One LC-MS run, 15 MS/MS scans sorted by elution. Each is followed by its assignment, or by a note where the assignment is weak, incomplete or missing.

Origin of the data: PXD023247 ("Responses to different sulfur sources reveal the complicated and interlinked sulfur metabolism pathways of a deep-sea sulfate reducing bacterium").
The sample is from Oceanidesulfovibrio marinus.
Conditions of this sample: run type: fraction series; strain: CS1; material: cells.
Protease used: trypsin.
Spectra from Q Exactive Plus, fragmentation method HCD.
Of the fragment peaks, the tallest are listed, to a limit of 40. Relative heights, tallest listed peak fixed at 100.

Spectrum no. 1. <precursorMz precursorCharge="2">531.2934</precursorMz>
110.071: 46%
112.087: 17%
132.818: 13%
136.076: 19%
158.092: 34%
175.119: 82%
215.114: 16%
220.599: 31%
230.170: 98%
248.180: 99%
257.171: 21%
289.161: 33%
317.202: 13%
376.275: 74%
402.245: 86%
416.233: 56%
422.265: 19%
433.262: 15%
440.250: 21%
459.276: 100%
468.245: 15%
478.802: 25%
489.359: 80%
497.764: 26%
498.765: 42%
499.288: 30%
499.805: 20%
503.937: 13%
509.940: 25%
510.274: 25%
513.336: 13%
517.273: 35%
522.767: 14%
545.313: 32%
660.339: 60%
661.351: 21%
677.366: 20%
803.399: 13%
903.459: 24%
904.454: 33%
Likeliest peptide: [+229.1629]-DVTDLNR [55%]; alternatively other [45%]
Fragment matches: 175.119 is y1 | 289.161 is y2 | 402.245 is y3 | 517.273 is y4 | 545.313 is b3 | 660.339 is b4 | 158.092 is y1-NH3 | 317.202 is a1 | 112.087 is imm R-NH3 | 230.170 is intact tag

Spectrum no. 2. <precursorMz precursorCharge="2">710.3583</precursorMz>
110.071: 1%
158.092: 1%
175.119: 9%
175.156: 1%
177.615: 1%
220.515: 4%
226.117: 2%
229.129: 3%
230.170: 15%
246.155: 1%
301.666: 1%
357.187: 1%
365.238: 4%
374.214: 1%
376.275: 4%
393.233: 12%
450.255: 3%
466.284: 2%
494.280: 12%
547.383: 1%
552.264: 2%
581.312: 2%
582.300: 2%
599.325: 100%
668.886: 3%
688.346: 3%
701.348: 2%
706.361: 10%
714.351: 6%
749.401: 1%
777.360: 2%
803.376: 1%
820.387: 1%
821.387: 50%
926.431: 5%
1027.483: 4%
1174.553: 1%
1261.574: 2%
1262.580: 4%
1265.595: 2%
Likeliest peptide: [+229.1629]-YTPDDPQGAAR [99%]
Mods: a TMT 6/10/11-plex tag on the N-terminus
Mass error: +1.9 ppm
Intensity explained: 87%
Backbone bonds with an ion: 7 of 10
Residues the ladder does not order: P3-D4, P6-Q7, G8-A9
Fragment matches: 175.119 is y1 | 246.155 is y2 | 374.214 is y4 | 599.325 is y6 | 714.351 is y7 | 926.431 is y9 | 1027.483 is y10 | 393.233 is b1 | 494.280 is b2 | 706.361 is b4 | 821.387 is b5 | 1174.553 is b9 | 158.092 is y1-NH3 | 229.129 is y2-NH3 | 357.187 is y4-NH3 | 582.300 is y6-NH3 | 688.346 is b4-H2O | 803.376 is b5-H2O | 365.238 is a1 | 466.284 is a2 | 701.348 is p-H2O^2 | 226.117 is PQ internal | 230.170 is intact tag

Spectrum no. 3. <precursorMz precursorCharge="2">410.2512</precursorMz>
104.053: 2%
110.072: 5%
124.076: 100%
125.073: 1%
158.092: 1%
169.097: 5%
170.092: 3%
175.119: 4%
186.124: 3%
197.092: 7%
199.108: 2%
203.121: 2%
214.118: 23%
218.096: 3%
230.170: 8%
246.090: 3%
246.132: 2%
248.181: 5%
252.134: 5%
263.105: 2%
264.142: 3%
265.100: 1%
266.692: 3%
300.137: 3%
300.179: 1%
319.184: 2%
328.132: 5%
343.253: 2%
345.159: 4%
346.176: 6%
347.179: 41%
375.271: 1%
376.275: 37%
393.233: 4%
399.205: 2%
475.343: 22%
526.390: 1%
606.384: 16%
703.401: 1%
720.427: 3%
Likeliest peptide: no reliable match

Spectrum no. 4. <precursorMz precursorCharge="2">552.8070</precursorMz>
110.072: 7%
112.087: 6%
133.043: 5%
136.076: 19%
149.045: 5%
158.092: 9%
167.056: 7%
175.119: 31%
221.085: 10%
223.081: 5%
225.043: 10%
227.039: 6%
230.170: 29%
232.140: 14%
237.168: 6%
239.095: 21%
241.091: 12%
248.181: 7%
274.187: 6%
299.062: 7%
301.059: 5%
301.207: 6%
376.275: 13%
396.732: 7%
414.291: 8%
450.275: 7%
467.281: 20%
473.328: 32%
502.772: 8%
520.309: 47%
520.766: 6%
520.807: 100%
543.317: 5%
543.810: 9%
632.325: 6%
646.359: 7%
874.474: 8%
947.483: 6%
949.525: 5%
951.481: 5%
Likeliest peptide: unassigned

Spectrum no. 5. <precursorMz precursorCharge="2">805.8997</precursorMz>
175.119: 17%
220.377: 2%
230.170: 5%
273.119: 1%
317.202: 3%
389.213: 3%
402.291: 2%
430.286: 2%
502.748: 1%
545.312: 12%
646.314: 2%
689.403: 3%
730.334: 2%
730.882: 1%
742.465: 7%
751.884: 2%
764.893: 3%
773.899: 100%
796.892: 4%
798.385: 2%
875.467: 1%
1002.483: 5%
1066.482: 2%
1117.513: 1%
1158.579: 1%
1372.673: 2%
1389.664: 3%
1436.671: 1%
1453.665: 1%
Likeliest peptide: unidentified

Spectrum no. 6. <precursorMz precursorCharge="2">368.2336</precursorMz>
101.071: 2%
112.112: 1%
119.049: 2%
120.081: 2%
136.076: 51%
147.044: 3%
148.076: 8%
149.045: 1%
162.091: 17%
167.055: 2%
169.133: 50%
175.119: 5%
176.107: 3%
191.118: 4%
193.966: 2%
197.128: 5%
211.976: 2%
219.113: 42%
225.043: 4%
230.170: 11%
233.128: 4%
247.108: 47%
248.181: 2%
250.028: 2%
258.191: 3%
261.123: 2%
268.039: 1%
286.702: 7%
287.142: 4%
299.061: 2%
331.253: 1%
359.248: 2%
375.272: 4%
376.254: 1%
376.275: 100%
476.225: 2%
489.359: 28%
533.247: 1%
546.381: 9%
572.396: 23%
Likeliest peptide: unidentified

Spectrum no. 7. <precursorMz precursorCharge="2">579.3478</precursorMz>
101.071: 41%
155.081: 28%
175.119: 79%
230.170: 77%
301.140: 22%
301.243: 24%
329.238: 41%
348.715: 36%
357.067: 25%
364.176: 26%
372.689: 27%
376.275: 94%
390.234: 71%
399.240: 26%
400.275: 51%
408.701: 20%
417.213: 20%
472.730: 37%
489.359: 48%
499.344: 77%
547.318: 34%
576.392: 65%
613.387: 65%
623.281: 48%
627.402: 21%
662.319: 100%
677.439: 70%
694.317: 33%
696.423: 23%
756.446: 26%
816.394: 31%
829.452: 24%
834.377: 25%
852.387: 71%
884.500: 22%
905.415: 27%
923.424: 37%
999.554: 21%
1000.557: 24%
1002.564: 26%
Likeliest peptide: [+229.1629]-VQGLEQVR [85%]; alternatively other [15%]
Mods: a TMT 6/10/11-plex tag on the N-terminus
Mass error: +3.7 ppm
Intensity explained: 21%
Backbone bonds with an ion: 5 of 7
Species: Oceanidesulfovibrio marinus
Residues the ladder does not order: Q2-L4
Fragment matches: 175.119 is y1 | 829.452 is y7 | 329.238 is b1 | 627.402 is b4 | 756.446 is b5 | 884.500 is b6 | 301.243 is a1 | 101.071 is imm Q | 230.170 is intact tag

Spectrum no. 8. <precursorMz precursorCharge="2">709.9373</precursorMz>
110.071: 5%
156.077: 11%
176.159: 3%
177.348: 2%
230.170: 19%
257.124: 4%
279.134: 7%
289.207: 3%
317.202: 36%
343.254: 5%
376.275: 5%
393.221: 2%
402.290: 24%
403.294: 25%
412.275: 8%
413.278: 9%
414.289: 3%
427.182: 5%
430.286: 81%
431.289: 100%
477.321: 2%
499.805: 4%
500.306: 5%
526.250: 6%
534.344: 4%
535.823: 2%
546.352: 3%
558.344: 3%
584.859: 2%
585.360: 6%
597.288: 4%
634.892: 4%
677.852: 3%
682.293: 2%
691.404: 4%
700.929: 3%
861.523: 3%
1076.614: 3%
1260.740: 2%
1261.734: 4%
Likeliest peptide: [+229.1629]-LAGSPSSLTK[+229.1629] [80%]; alternatively other [20%]
Fragment matches: 376.275 is y1 | 477.321 is y2 | 861.523 is y6 | 1076.614 is y9 | 343.254 is b1 | 414.289 is b2 | 558.344 is b4 | 700.929 is p-H2O^2 | 230.170 is intact tag

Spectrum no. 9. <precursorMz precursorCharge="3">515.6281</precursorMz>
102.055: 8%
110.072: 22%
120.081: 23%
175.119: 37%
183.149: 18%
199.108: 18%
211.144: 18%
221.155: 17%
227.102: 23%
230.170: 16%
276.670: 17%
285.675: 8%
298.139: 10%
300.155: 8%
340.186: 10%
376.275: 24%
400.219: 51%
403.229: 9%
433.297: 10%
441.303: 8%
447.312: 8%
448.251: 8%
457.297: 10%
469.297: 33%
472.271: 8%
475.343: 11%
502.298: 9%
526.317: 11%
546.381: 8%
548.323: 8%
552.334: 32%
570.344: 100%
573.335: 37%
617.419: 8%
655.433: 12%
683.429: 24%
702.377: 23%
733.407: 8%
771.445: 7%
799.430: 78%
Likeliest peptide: no reliable match

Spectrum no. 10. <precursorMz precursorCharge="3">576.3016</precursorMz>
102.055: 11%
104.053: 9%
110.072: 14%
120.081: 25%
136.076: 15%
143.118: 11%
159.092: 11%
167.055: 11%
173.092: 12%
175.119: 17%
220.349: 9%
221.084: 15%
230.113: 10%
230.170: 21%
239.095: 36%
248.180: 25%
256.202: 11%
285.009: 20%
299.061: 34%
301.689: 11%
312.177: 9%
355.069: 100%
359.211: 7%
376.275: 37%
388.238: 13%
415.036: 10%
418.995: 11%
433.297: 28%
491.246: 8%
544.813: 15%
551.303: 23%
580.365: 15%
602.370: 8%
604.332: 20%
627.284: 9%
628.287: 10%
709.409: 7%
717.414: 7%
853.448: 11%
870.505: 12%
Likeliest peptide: none found
Part of the spectrum fits: [+229.1629]-GGM[+15.9949]ILSSEEFGK[+229.1629], 3+, precursor 576.98. Ions: 376.275 is y1 | 433.297 is y2 | 491.246 is b3 | 580.365 is y3 | 604.332 is b4 | 709.409 is y4 | 717.414 is b5

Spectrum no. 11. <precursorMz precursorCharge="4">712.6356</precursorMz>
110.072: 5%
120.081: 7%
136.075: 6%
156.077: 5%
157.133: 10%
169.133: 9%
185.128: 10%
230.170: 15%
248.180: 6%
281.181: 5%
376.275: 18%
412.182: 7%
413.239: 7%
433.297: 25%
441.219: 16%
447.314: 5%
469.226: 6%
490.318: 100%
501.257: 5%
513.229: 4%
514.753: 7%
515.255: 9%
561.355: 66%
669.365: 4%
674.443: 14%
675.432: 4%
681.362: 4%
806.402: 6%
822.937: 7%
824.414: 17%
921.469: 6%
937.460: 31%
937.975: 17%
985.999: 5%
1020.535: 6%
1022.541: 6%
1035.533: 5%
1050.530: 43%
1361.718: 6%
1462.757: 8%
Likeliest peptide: no reliable match

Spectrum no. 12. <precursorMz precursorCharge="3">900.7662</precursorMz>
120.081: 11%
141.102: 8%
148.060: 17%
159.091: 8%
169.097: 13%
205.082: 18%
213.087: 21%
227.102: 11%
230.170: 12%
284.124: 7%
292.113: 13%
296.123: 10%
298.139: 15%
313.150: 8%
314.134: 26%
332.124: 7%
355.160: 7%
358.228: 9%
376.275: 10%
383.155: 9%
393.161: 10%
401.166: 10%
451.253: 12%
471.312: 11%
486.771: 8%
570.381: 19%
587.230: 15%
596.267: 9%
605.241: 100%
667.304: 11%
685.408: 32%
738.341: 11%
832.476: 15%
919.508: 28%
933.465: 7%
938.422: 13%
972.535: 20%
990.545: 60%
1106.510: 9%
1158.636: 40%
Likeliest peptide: [+229.1629]-QLVDFSAPAPSGAGPEAAAEPDTSGE [99%]
Mods: a TMT 6/10/11-plex tag on the N-terminus
Mass error: +0.1 ppm
Intensity explained: 83%
Backbone bonds with an ion: 13 of 25
Species: Oceanidesulfovibrio marinus
Residues the ladder does not order: P8-A9, P10-E20, P21-D22
Fragment matches: 148.060 is y1 | 205.082 is y2 | 292.113 is y3 | 393.161 is y4 | 605.241 is y6 | 358.228 is b1 | 471.312 is b2 | 570.381 is b3 | 685.408 is b4 | 832.476 is b5 | 919.508 is b6 | 990.545 is b7 | 1158.636 is b9 | 587.230 is y6-H2O | 972.535 is b7-H2O | 141.102 is AP-CO internal | 169.097 is AP internal | 213.087 is PD internal | 227.102 is PE internal | 284.124 is GPE internal | 296.123 is PDT-H2O internal | 298.139 is PEA internal | 313.150 is APSG internal | 314.134 is PDT internal | 355.160 is AGPE internal | 401.166 is PDTS internal | 120.081 is imm F | 230.170 is intact tag

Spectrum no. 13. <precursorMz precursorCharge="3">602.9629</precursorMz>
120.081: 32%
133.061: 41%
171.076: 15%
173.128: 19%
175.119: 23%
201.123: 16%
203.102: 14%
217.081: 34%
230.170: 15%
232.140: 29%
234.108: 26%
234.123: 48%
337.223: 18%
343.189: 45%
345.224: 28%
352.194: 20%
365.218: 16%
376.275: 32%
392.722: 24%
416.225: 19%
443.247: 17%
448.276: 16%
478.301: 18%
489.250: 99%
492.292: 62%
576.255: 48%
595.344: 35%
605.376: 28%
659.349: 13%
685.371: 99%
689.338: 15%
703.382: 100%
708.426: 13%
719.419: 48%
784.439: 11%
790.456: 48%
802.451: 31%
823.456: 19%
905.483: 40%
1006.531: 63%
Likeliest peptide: no confident match
Part of the spectrum fits: [+229.1629]-GSDITVTDANLFLGR, 3+, precursor 603.33. Ions: 175.119 is y1 | 232.140 is y2 | 345.224 is y3 | 489.250 is b3 | 492.292 is y4 | 605.376 is y5 | 703.382 is b5 | 719.419 is y6 | 790.456 is y7 | 802.451 is b6 | 905.483 is y8 | 1006.531 is y9

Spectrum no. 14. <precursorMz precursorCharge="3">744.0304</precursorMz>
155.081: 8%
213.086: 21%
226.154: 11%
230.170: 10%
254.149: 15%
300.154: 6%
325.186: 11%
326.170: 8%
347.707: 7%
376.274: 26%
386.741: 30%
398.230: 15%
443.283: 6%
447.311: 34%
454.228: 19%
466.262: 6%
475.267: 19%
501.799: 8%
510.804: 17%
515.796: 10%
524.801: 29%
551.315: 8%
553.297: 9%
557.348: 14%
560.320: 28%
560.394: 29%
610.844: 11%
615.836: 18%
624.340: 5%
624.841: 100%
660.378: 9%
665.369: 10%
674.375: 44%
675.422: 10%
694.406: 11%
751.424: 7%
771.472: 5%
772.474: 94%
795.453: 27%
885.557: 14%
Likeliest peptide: unidentified
Part of the spectrum fits: [+229.1629]-VLDHTPGVAEVLPDIAK[+229.1629], 3+, precursor 744.77. Ions: 376.274 is y1 | 447.311 is y2 | 557.348 is b3 | 560.394 is y3 | 675.422 is y4 | 694.406 is b4 | 772.474 is y5 | 795.453 is b5 | 885.557 is y6

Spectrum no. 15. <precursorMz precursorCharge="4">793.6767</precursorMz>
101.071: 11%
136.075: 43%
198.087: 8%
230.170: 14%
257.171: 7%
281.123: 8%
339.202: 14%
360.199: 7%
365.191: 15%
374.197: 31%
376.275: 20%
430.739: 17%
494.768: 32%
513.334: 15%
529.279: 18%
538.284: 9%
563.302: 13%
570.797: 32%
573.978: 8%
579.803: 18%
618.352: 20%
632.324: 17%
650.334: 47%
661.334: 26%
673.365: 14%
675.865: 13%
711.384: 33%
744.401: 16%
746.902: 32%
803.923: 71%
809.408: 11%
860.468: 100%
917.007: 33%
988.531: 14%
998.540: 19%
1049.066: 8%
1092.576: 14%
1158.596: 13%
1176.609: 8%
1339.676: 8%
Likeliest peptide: unassigned